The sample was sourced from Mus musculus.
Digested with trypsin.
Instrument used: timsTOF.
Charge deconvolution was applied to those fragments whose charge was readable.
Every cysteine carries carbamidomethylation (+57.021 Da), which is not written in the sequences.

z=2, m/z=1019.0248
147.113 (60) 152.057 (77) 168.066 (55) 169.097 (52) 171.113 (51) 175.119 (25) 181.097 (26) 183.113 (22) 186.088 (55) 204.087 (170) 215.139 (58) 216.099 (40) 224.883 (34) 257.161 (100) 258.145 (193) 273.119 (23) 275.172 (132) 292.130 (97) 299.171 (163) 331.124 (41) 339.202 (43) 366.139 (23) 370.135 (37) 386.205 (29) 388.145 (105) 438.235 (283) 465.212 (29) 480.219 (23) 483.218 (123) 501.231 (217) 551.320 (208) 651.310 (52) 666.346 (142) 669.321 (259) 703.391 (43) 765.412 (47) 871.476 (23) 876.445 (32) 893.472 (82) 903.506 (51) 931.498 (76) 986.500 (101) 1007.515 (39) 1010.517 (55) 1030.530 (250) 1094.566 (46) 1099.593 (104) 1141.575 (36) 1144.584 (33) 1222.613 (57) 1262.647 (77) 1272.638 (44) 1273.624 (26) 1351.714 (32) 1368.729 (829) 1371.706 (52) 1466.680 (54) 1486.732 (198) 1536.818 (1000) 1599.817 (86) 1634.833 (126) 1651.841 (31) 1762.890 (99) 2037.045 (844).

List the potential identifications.
LGQSDPAPLQHQVDIYQK (prob. 0.99)

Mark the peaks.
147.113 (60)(y1) 152.057 (77)(n/a) 168.066 (55)(n/a) 169.097 (52)(PA internal) 171.113 (51)(b2) 175.119 (25)(n/a) 181.097 (26)(n/a) 183.113 (22)(n/a) 186.088 (55)(GQ internal) 204.087 (170)(n/a) 215.139 (58)(n/a) 216.099 (40)(QS internal) 224.883 (34)(n/a) 257.161 (100)(y2-H2O) 258.145 (193)(y2-NH3) 273.119 (23)(GQS internal) 275.172 (132)(y2) 292.130 (97)(YQ internal) 299.171 (163)(b3) 331.124 (41)(QSD internal) 339.202 (43)(PLQ internal) 366.139 (23)(n/a) 370.135 (37)(n/a) 386.205 (29)(b4) 388.145 (105)(GQSD internal) 438.235 (283)(y3) 465.212 (29)(n/a) 480.219 (23)(HQVD internal) 483.218 (123)(b5-H2O) 501.231 (217)(b5) 551.320 (208)(y4) 651.310 (52)(b7-H2O) 666.346 (142)(y5) 669.321 (259)(b7) 703.391 (43)(PLQHQV internal) 765.412 (47)(y6) 871.476 (23)(n/a) 876.445 (32)(y7-NH3) 893.472 (82)(y7) 903.506 (51)(n/a) 931.498 (76)(n/a) 986.500 (101)(n/a) 1007.515 (39)(b10) 1010.517 (55)(precursor-NH3 2+) 1030.530 (250)(y8) 1094.566 (46)(n/a) 1099.593 (104)(n/a) 1141.575 (36)(y9-NH3) 1144.584 (33)(b11) 1222.613 (57)(n/a) 1262.647 (77)(n/a) 1272.638 (44)(b12) 1273.624 (26)(n/a) 1351.714 (32)(y11-NH3) 1368.729 (829)(y11) 1371.706 (52)(b13) 1466.680 (54)(n/a) 1486.732 (198)(b14) 1536.818 (1000)(y13) 1599.817 (86)(b15) 1634.833 (126)(y14-NH3) 1651.841 (31)(y14) 1762.890 (99)(b16) 2037.045 (844)(precursor).

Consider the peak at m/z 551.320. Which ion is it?
m/z 551.320 represents y4, namely the last 4 residues (IYQK), charge 1+.

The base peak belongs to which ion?
m/z 1536.818 represents y13, namely the last 13 residues (PAPLQHQVDIYQK), charge 1+.

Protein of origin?
Transketolase (Tkt, P40142), residues 187 to 204 (other genes whose proteins hold it: 1).